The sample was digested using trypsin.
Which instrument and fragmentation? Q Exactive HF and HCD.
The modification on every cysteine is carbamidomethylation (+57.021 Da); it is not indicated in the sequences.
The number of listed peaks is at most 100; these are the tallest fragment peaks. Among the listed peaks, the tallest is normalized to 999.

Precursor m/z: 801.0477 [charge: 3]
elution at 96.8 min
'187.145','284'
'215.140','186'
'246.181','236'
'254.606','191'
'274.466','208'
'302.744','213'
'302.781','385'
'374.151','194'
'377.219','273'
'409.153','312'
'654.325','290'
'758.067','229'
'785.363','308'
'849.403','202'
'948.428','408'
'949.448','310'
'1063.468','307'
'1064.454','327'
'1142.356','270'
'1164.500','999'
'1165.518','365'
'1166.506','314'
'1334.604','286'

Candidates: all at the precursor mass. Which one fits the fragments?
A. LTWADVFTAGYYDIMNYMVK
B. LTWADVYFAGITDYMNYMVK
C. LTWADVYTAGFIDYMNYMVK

The answer is LTWADVYFAGITDYMNYMVK, option B. In terms of matched b and y ions, the counts are 5 for A, 10 for B and 8 for C.

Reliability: 99%
Marked peaks: 1164.500 y9, 948.428 y7, 409.153 YMN internal, 785.363 y6, 1063.468 y8, 654.325 y5, 1334.604 y11, 187.145 a2, 377.219 y3, 246.181 y2, 849.403 b7, 215.140 b2